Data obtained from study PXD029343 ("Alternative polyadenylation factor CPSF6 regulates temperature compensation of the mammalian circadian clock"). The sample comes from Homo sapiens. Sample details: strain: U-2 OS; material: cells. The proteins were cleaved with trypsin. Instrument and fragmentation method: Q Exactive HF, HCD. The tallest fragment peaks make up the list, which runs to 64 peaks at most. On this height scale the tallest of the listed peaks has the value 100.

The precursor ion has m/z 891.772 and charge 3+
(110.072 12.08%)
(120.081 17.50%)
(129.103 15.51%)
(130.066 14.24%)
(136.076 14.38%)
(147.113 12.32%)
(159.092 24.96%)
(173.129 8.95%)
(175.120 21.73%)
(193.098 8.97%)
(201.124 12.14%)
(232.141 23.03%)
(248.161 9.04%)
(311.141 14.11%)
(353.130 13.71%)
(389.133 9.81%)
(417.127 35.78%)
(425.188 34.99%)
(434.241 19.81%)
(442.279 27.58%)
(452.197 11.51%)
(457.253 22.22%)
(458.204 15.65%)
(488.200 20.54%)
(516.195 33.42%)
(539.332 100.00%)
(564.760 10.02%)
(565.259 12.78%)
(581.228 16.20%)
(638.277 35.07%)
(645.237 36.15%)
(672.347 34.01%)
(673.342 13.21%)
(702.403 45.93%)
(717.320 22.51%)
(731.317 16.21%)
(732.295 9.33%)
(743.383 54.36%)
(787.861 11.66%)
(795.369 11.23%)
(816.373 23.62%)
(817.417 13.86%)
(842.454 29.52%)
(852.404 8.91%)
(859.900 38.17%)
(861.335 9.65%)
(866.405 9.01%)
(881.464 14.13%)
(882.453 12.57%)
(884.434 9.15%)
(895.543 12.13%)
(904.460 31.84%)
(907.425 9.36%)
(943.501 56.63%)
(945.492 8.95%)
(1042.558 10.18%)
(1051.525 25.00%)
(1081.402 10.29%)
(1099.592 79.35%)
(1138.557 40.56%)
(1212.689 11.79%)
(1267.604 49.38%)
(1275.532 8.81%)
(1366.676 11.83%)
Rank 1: NDPGHHIIEDM[+15.9949]WLGVTVASQGPAGR
Conf.: very high, 99%
Close rivals: -
Mods: oxidation on M11
Calculated monoisotopic mass: 2672.2765 Da
Share of listed intensity explained: 34%
Cleavages seen: 13 of 24
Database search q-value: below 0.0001
Source protein: Integrin alpha-3 (ITGA3, P26006)
Location: 112-136
Precursor neutral mass: 2672.294 Da
Fragment annotation: 110.07 (imm(H)) | 159.09 (imm(W)) | 175.12 (y1) | 232.14 (y2) | 457.25 (y5) | 564.76 (b10 2+) | 565.26 (b10 2+ M+1) | 638.28 (b11 2+) | 672.35 (y7) | 731.32 (b12 2+) | 743.38 (y8) | 787.86 (b13 2+) | 816.37 (b14 2+) | 842.45 (y9) | 884.43 (b8) | 907.43 (b16-H2O 2+) | 943.50 (y10) | 1099.59 (y12)